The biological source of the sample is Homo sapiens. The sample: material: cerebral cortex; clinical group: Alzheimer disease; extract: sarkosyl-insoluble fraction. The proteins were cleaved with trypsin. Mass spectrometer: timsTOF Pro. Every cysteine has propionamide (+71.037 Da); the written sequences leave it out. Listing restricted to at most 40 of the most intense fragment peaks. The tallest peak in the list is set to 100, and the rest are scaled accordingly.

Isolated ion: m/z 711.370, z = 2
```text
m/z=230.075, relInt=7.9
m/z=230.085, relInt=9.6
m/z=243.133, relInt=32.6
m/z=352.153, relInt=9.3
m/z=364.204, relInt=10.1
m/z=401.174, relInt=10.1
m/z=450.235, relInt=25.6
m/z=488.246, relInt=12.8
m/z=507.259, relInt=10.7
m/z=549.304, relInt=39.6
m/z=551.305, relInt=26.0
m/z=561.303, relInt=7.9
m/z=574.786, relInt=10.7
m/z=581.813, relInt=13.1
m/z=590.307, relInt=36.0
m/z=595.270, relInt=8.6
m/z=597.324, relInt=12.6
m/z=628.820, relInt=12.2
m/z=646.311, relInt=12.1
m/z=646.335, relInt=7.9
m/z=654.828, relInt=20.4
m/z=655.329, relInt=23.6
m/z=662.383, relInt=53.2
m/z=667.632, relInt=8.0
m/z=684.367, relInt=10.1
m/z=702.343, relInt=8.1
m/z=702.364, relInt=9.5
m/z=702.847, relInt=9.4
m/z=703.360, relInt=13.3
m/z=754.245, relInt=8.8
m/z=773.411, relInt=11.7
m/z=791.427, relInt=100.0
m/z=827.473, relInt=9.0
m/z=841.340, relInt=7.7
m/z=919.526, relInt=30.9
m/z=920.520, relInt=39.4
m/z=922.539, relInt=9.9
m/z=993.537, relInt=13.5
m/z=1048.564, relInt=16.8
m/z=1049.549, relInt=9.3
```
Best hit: LEMEKEIVSSTR (prob. 99%)
Modifications: none
Molecular formula: C59H104N16O22S
Cleavages seen: 8 of 11
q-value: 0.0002
From protein: Early endosome antigen 1 (EEA1, Q15075)
Protein positions: 774-785
Species: Homo sapiens
Cleavage: one end was not made by the enzyme
Stretches of unproven order: S9-R12
Assigned peaks: b2 (243.13), y4 (450.24), y5 (549.30), y10++ (590.31), y11-NH3++ (646.31), y11++ (654.83), y11++ iso1 (655.33), y6 (662.38), p-H2O++ (702.36), y7-H2O (773.41), y7 (791.43), y8 (919.53), y9 (1048.56)